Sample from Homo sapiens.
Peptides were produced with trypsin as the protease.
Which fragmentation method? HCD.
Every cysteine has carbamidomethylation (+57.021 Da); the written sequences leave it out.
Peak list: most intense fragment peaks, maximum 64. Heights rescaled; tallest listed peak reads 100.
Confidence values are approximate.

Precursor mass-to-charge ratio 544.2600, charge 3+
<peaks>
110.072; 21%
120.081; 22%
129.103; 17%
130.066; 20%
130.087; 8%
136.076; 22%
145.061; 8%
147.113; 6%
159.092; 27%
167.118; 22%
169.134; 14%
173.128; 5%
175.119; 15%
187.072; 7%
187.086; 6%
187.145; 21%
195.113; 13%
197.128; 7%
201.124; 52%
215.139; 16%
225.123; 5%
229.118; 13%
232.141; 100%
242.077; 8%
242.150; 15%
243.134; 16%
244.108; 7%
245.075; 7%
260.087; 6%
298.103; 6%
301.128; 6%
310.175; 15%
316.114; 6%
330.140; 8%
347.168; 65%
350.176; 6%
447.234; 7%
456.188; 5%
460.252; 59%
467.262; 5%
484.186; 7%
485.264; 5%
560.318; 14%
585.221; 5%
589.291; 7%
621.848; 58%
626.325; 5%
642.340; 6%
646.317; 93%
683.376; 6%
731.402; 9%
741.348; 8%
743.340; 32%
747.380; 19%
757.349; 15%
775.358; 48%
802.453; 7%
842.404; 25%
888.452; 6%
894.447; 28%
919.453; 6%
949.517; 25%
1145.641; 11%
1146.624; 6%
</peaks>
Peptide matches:
#1 LQEEGWLEGELN[Deamidated]GR: very likely, 90%
Elemental formula: C70H107N19O26 | Mass error: -3.2 ppm | Bond coverage: 9 of 13 | Measured neutral mass: 1629.758 Da
Annotated peaks: 232.141 = y2 | 646.317 = y6 | 347.168 = y3 | 460.252 = y4 | 201.124 = int(LN[Deamidated]-CO) | 775.358 = y7 | 743.340 = b6 | 159.092 = Imm-W | 215.139 = int(LE-CO) | 243.134 = int(LE) | 757.349 = y7-H2O | 242.150 = b2 | 175.119 = y1 | 229.118 = int(LN[Deamidated]) | 330.140 = y3-NH3 | 589.291 = y5 | 187.072 = int(EG) | 244.108 = int(GW) | 888.452 = y8 | 316.114 = int(EEG) | 298.103 = int(EEG-H2O) | 225.123 = b2-NH3